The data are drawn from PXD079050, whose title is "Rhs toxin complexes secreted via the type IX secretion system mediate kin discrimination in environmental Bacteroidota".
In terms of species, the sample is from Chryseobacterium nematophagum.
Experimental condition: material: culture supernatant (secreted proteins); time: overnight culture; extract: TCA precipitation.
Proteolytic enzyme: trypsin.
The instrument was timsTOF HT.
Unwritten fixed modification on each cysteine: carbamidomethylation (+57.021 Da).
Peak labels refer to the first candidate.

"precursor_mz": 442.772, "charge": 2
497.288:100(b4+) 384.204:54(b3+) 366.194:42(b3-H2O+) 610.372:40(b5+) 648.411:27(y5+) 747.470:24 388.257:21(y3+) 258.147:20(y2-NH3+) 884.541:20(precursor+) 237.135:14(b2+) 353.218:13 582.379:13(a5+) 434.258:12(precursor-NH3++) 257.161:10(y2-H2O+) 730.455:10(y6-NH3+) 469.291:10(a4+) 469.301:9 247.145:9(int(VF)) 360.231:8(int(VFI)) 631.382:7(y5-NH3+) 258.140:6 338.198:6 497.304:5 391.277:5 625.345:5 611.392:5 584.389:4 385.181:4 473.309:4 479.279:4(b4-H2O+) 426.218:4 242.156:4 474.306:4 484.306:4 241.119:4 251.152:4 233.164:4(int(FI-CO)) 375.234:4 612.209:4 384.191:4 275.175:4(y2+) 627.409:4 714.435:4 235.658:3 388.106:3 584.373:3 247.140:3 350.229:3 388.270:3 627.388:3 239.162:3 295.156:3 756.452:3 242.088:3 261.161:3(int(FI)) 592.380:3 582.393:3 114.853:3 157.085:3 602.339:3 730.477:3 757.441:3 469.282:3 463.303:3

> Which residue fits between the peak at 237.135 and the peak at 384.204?
The residue mass of phenylalanine (F) is 147.068, which matches the gap of 147.069.

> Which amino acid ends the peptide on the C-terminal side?
Lysine [K].

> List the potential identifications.
HVFIIQK (95%)

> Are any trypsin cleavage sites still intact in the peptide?
Missed sites: 0.

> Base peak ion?
Identity of m/z 497.288: b4+ - the first 4 residues (HVFI), charge 1+.